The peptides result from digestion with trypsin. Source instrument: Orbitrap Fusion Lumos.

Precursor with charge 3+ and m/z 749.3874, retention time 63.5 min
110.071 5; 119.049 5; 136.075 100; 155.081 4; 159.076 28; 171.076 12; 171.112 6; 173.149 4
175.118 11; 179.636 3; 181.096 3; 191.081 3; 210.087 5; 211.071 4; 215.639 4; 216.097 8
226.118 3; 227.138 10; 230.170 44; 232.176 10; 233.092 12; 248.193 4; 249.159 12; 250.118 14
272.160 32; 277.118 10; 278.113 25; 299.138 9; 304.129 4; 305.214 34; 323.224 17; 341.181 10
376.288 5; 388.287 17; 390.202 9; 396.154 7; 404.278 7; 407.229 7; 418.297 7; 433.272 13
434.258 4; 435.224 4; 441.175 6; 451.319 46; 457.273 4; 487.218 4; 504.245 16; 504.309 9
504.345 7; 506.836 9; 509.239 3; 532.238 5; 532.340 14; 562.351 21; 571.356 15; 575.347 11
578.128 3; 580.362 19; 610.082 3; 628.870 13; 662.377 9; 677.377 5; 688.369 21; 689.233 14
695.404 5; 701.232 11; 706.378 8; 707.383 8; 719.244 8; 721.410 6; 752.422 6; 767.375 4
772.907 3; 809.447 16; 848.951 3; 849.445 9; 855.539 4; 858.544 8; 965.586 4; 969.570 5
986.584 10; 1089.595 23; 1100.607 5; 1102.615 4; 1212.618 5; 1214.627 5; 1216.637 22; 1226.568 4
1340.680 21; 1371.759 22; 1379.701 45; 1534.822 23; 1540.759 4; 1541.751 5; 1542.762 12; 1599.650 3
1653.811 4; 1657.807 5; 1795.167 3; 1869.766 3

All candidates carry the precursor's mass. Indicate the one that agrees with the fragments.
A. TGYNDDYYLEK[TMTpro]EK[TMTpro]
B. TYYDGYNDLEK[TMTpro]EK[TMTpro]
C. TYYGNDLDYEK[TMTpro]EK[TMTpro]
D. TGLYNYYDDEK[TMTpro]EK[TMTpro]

D = TGLYNYYDDEK[TMTpro]EK[TMTpro]. Matches among the b and y ions: 5 for A, 4 for B, 4 for C and 11 for D.

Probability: 0.99
What each peak is: [(136.075, "imm Y"), (159.076, "b(2)"), (272.160, "b(3)"), (305.214, "intact tag"), (407.229, "a(4)"), (435.224, "b(4)"), (441.175, "int YNY"), (451.319, "y(1)"), (506.836, "y(3)^2"), (532.238, "b(5)-NH3"), (562.351, "y(2)-H2O"), (571.356, "y(4)^2"), (580.362, "y(2)"), (628.870, "y(5)^2"), (677.377, "y(6)-H2O^2"), (849.445, "y(8)^2"), (1371.759, "y(6)"), (1534.822, "y(7)")]